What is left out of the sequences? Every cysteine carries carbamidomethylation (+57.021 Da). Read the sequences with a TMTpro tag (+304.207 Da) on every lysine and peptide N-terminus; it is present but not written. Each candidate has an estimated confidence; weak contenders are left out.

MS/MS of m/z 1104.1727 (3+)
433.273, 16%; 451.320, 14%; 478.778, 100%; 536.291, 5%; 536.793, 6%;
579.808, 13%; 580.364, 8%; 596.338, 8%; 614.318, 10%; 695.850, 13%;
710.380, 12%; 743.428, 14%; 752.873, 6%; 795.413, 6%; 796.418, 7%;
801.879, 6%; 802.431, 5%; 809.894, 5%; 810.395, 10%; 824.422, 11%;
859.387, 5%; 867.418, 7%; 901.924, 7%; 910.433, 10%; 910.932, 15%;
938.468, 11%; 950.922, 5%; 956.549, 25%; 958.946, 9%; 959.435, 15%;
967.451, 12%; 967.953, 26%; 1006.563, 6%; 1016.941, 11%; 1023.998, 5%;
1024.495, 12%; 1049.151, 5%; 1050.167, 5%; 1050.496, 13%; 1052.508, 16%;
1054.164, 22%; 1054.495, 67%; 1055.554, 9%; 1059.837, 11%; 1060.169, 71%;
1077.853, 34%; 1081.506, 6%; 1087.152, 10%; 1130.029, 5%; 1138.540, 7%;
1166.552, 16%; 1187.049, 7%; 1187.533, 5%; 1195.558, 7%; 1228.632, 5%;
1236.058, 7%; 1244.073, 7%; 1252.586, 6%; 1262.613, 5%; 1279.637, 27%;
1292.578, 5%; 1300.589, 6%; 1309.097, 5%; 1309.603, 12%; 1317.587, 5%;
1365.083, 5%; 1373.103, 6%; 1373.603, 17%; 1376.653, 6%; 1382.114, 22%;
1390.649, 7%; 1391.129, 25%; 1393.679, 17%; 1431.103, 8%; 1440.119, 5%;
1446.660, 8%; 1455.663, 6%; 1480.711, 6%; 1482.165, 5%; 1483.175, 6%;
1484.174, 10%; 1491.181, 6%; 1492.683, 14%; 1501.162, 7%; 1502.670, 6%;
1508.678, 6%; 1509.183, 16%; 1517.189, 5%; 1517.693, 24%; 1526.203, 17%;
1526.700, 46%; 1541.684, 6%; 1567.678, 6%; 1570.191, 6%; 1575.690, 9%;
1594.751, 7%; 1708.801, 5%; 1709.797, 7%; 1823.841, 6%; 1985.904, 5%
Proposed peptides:
#1 QYNNNNNINSNNNYS[Phospho]SDGRYEK - 0.75
#2 QYNNNNNINSNNNYSS[Phospho]DGRYEK - 0.25
Organism: Plasmodium falciparum; Precursor neutral mass: 3309.496 Da
Peaks accounted for (top candidate): {"y(5)++": 478.778, "b(8)": 1279.637, "y(14)-H3PO4++ M+1": 967.953, "y(5)": 956.549, "b(9)": 1393.679, "b(1)": 433.273, "b(7)": 1166.552, "b(6)": 1052.508, "y(13)-H3PO4++ M+1": 910.932, "y(3)": 743.428, "y(1)": 451.320, "y(9)-H3PO4++": 695.850, "y(7)++": 579.808, "y(14)-H3PO4++": 967.451, "y(20)-H3PO4++ M+1": 1309.603, "y(15)-H3PO4++ M+1": 1024.495, "b(3)": 710.380, "b(4)": 824.422, "b(5)": 938.468, "y(13)-H3PO4++": 910.433, "y(8)-H3PO4++": 614.318, "y(11)-H3PO4++ M+1": 810.395, "y(2)": 580.364, "y(21)-NH3++": 1431.103, "b(2)": 596.338, "b(12) M+1": 1709.797, "b(11)": 1594.751, "y(10)-H3PO4++": 752.873, "b(10)": 1480.711, "b(9)-NH3": 1376.653, "y(6)++ M+1": 536.793, "b(8)-NH3": 1262.613, "y(20)-H3PO4++": 1309.097, "b(14)": 1985.904, "b(12)": 1708.801, "y(15)-H3PO4++": 1023.998, "y(11)-H3PO4++": 809.894, "y(6)++": 536.291}

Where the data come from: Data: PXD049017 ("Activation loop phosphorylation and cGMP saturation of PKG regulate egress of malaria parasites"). Origin (species): Plasmodium falciparum 3D7. Recorded for this sample: strain: 3D7; material: schizonts; treatment: compound 2 for 2 h then washout for 15 min; extract: phosphopeptides (SMOAC TiO2 and Fe-NTA), high pH reversed-phase fraction; tmt mix: PKG-GFP control, pkg T695A and pkg T695E lines (rapamycin treated), 3 biological x 2 technical replicates; fraction: 4. Enzymatic digestion was performed using trypsin. Instrument: Orbitrap Eclipse (fragmentation by CID).